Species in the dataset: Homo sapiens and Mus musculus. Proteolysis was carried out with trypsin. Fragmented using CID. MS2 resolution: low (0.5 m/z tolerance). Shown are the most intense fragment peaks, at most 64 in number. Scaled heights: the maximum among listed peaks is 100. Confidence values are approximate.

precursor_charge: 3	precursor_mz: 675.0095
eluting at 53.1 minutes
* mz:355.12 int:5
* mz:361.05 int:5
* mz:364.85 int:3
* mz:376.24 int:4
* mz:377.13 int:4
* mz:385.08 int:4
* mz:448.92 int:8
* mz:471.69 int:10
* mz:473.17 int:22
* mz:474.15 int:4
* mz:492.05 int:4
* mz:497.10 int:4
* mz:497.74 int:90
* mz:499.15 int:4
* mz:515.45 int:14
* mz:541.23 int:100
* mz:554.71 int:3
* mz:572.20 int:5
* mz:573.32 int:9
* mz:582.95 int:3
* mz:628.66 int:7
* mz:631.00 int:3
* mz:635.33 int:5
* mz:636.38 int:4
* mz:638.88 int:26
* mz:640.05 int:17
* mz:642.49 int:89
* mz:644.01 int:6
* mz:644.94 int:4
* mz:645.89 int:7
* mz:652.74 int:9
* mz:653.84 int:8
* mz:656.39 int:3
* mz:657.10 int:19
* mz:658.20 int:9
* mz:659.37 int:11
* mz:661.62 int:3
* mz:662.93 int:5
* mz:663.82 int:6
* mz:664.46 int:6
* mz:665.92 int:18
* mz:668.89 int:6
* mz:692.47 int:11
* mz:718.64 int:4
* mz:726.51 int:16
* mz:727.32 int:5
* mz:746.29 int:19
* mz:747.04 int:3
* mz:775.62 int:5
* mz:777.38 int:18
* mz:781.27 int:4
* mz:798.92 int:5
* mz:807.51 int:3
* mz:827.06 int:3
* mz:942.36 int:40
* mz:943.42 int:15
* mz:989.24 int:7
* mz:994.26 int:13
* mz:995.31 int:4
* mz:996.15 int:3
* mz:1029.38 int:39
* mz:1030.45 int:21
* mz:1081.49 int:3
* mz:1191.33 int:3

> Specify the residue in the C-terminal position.
K, that is, lysine.

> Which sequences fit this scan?
[+229.1629]-GTPSSSPVSPQES[+79.9663]PK[+229.1629]
Confidence in the match: 98%
Competing matches: none in contention

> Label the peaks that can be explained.
541.23: y7++, 497.74: y6++, 642.49: p-H3PO4+++, 942.36: b8, 1029.38: b9, 473.17: y2, 1030.45: b9 M+1, 746.29: b6, 726.51: y11++ or b13-H3PO4++, 943.42: b8 M+1, 515.45: b9++, 994.26: y6, 692.47: b12++, 471.69: b8++, 572.20: b4, 474.15: y2 M+1, 995.31: y6 M+1, 385.08: y4++, 1081.49: y7